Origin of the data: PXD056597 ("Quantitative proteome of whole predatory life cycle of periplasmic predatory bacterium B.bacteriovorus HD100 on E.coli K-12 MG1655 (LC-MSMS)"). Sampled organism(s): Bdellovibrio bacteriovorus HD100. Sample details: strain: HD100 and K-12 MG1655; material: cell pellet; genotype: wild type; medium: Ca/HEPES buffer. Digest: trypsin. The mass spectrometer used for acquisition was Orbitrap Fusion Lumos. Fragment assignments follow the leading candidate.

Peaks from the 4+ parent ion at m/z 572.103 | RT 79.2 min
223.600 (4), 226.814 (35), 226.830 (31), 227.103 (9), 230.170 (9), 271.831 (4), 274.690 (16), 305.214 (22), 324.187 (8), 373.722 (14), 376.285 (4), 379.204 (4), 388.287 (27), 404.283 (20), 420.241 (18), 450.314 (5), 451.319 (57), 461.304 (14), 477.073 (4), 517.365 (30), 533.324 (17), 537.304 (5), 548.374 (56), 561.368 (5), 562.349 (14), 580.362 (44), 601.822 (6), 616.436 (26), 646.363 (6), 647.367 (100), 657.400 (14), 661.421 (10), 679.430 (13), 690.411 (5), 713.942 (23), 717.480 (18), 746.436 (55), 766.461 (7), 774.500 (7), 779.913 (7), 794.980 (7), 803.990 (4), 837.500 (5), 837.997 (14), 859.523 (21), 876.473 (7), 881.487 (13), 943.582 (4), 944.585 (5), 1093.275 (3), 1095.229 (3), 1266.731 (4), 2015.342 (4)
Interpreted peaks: y1 at 451.319; y2 at 580.362; y3 at 679.430; y4 at 766.461; y5 at 881.487; y6^2 at 657.400; y7^2 at 713.942; b1 at 420.241; b2 at 533.324; b3 at 647.367; b4 at 746.436; b5 at 859.523; b9^2 at 803.990; y2-H2O at 562.349; y3-H2O at 661.421; b9-H2O^2 at 794.980; int. LIK(tmtpro)D at 774.500; tag ion at 305.214
Call: (tmtpro)-DINVLIK(tmtpro)DSVEK(tmtpro) 0.99
Modifications: a TMTpro tag on the N-terminus, a TMTpro tag on K7 and a TMTpro tag on K12 | Intensity explained: 52% | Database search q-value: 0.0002 | Protein's organism: Bdellovibrio bacteriovorus | Precursor neutral mass: 2284.383 Da